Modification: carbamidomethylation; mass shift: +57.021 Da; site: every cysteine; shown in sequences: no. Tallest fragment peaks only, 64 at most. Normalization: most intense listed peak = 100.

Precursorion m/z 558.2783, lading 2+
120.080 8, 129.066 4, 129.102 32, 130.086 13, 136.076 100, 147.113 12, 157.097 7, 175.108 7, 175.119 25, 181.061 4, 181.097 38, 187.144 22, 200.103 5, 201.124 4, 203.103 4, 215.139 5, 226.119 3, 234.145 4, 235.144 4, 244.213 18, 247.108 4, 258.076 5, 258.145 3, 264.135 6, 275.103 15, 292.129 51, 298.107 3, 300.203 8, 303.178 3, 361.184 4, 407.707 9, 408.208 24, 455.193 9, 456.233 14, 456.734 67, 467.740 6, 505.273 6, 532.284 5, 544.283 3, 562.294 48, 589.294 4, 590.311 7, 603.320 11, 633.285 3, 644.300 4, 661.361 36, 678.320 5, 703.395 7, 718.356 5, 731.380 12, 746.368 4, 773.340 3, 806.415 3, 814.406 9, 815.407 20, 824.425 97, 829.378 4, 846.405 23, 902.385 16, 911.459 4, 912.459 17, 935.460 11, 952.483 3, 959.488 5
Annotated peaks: 175.119 (y1 +R); 505.273 (y5); 562.294 (y6 +G); 661.361 (y7 +V); 824.425 (y8 +Y); 952.483 (y9 +Q); 292.129 (b2 +YQ); 455.193 (b3 +Y); 544.283 (y6-H2O); 806.415 (y8-H2O); 935.460 (y9-NH3); 467.740 (y9-H2O 2+); 275.103 (b2-NH3); 264.135 (a2); 129.102 (int(VG-CO)); 157.097 (int(VG)); 258.145 (int(VGT)); 136.076 (imm. Y)
Peptide call: YQYVGTASAR (prob. 0.99)
Modifications: none
Elemental formula: C49H74N14O16
Error: +1.2 ppm
Intensity explained: 50%
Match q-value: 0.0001
Protein match: Tetratricopeptide repeat protein (EHI_183540, C4M733)
Residues: 323-332
Measured neutral mass: 1114.542 Da

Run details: The sample was taken from Entamoeba histolytica HM-1:IMSS. Sample details: strain: HM-1:IMSS; material: trophozoites; genotype: empty vector (pEhEx-HA mock); treatment: DSP crosslinking; medium: BIS medium; extract: anti-HA co-immunoprecipitation eluate. The sample was digested using trypsin. MS/MS acquired on Orbitrap Fusion Lumos.